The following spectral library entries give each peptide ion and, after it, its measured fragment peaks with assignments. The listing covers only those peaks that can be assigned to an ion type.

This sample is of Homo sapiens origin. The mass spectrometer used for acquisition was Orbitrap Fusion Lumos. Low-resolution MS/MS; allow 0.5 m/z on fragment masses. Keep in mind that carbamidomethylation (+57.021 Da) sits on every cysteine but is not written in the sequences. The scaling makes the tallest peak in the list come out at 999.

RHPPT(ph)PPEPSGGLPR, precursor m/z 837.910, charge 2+
129.1 363 a1
175.1 116 y1
266.2 81 a2
272.2 92 y2
294.3 129 b2
571.4 866 b5-H3PO4
572.4 252 b5-H3PO4 M+1
669.3 80 b5
683.5 129 y7
765.6 97 b7-H3PO4
788.8 999 precursor-H3PO4(2+)
812.4 88 y8
909.6 78 y9
1006.6 765 y10
1007.6 402 y10 M+1
Assignment confidence: confident, 99%